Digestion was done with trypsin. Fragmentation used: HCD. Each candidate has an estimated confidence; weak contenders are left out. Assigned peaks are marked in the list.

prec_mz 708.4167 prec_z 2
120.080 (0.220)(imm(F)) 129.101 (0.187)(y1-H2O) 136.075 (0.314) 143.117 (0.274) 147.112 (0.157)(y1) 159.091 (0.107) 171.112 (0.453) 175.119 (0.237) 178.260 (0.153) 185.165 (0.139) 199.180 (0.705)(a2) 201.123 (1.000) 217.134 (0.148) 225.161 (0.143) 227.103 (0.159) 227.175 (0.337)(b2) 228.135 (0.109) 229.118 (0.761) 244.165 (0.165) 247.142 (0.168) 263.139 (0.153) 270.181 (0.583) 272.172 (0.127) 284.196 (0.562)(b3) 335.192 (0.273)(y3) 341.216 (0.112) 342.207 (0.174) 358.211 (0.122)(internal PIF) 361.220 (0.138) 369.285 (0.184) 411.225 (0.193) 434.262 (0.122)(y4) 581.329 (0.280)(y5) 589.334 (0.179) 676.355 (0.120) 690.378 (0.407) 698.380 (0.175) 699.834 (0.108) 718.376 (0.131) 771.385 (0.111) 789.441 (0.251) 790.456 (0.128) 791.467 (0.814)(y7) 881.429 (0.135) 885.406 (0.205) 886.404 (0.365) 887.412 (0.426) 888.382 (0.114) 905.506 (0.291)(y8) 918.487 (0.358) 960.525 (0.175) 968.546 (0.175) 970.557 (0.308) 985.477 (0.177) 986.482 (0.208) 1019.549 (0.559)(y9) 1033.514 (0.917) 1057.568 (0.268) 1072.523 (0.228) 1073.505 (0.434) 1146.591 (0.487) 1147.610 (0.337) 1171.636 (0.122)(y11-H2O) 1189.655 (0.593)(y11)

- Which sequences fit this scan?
  LLGINNPIFVTSK
Match confidence: confident
Probably mixed in: GIVLDEVTEVSVR (2+, m/z 708.39): 171.112 = b2; 175.119 = y1; 270.181 = b3; 361.220 = y3; 690.378 = y6; 789.441 = y7; 918.487 = y8; 1033.514 = y9; 1146.591 = y10